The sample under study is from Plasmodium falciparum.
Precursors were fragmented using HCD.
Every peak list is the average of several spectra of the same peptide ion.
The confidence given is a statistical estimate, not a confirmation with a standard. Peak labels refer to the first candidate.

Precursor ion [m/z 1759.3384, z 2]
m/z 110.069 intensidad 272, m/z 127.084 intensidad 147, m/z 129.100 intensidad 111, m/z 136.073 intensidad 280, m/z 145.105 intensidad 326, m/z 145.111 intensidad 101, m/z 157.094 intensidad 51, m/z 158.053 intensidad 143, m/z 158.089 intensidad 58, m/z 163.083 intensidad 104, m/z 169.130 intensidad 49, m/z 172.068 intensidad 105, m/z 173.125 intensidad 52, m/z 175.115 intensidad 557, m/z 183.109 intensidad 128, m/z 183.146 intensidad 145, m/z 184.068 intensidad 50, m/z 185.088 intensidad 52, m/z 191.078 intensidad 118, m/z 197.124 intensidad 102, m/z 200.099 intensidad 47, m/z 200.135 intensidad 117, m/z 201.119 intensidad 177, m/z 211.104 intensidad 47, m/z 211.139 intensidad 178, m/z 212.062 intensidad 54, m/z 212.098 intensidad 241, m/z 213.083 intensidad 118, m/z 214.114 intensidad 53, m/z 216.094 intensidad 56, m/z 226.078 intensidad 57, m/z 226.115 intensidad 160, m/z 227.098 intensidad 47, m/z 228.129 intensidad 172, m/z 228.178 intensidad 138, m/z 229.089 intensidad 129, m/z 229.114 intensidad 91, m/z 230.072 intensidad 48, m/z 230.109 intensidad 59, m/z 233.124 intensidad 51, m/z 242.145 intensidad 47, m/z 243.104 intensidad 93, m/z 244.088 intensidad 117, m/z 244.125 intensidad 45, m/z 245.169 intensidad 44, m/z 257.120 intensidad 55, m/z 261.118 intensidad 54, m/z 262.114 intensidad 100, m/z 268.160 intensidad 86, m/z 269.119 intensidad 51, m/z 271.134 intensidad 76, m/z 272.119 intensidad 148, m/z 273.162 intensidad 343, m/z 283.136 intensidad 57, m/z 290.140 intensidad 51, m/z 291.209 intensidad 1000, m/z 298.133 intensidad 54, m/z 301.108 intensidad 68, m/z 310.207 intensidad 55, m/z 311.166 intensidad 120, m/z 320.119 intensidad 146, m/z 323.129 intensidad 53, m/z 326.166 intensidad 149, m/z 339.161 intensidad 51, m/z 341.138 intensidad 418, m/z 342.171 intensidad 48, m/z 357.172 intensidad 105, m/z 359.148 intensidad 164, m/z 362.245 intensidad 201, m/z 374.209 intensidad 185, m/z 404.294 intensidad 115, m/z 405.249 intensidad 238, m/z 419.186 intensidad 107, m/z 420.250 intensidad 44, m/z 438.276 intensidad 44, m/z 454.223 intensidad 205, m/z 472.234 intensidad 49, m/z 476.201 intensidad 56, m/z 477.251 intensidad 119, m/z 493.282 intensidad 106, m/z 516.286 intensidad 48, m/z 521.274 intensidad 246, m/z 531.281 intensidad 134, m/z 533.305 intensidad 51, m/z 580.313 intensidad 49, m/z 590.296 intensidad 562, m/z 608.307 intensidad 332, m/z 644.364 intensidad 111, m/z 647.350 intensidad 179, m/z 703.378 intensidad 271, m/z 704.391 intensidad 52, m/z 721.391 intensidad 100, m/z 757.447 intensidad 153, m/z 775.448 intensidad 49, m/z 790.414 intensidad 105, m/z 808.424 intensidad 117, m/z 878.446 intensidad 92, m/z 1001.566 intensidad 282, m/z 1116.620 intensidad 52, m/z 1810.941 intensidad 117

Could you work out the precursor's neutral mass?
3516.662 Da, calculated as (m/z − 1.00728) × 2.

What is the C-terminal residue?
Arginine, symbol R.

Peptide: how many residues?
Its length is 29 residues.

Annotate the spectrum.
[(136.073, "Imm-Y"), (145.105, "cleaved tag"), (158.089, "y1-NH3"), (175.115, "y1"), (245.169, "a1"), (273.162, "b1"), (290.140, "y2"), (301.108, "internal-ENG"), (341.138, "internal-DPQ"), (342.171, "internal-NLN"), (357.172, "internal-QLD"), (374.209, "b2"), (493.282, "a3"), (521.274, "b3"), (531.281, "y4"), (580.313, "a4"), (590.296, "b4-H2O"), (608.307, "b4"), (644.364, "y5"), (703.378, "b5-H2O"), (704.391, "b5-H2O M+1"), (721.391, "b5"), (757.447, "y6"), (790.414, "b6-H2O"), (808.424, "b6"), (878.446, "b7-NH3"), (1001.566, "y8"), (1810.941, "y15")]

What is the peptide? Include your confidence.
  [+144.1021]-QTFSISSM[+15.9949]SENGYDPQQNLNDLMLLQLDR (0.98)

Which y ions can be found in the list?
y1, y2, y4, y5, y6, y8 and y15.